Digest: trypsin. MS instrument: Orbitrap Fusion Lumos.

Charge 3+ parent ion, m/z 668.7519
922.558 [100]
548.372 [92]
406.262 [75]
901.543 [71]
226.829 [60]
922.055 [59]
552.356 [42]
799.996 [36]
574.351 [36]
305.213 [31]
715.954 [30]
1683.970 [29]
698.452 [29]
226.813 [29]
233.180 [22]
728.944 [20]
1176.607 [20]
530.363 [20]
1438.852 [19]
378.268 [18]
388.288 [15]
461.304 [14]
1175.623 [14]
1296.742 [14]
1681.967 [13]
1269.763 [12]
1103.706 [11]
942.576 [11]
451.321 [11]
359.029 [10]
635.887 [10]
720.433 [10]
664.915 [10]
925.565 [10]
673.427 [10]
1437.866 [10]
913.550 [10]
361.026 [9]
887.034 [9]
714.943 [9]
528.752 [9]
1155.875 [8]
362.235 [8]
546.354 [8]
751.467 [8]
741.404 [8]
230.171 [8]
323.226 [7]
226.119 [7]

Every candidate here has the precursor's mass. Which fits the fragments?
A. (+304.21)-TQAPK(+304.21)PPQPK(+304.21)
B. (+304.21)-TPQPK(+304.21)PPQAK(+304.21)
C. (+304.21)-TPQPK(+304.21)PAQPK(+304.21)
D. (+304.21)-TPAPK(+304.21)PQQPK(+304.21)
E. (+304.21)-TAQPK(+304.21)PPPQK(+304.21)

D.

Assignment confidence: 0.99
Peak assignments: 226.119 int(PQ), 305.213 whole tag, 378.268 a1, 406.262 b1, 451.321 y1, 530.363 y2-H2O, 546.354 a3, 548.372 y2, 552.356 b5^2+, 574.351 b3, 664.915 b7^2+, 698.452 int(PAPK(+304.21)), 715.954 y7^2+, 720.433 b8-NH3^2+, 728.944 b8^2+, 751.467 y8^2+, 799.996 y9^2+, 901.543 y5, 1103.706 b5, 1438.852 b8-H2O